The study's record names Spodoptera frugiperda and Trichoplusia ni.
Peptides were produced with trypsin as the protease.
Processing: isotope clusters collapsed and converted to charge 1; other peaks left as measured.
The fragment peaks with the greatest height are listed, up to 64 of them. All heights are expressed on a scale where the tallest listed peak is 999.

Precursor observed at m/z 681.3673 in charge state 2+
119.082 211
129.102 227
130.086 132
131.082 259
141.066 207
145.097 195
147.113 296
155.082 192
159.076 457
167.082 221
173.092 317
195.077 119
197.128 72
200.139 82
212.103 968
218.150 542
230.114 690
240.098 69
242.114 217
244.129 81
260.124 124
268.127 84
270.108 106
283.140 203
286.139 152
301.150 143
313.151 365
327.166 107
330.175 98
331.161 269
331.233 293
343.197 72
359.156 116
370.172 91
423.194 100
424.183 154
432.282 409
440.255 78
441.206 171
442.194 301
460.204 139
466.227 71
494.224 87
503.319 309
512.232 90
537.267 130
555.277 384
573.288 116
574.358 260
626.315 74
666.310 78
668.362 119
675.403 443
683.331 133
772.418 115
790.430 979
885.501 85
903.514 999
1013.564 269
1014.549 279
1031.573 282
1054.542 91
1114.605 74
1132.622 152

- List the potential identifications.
  ASATQLDTAATIAK
Estimated probability: 99%

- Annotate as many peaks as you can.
  y1-18: 129.102
y1-17: 130.086
a2: 131.082
b2-18: 141.066
internal-AT-28: 145.097
y1: 147.113
internal-AT-18: 155.082
b2: 159.076
internal-AT: 173.092
y2-18: 200.139
b3-18: 212.103
y2: 218.150
b3: 230.114
internal-SAT-18: 242.114
internal-TAA: 244.129
internal-SAT: 260.124
internal-ATQ-18: 283.140
internal-ATQ: 301.150
b4-18: 313.151
b4: 331.161
y3: 331.233
internal-TQL: 343.197
internal-DTAA: 359.156
y4: 432.282
b5-18: 441.206
b5-17: 442.194
y5: 503.319
b6-17: 555.277
y6: 574.358
y7: 675.403
y8-18: 772.418
y8: 790.430
y9-18: 885.501
y9: 903.514
y10-18: 1013.564
y10-17: 1014.549
y10: 1031.573
y11-18: 1114.605
y11: 1132.622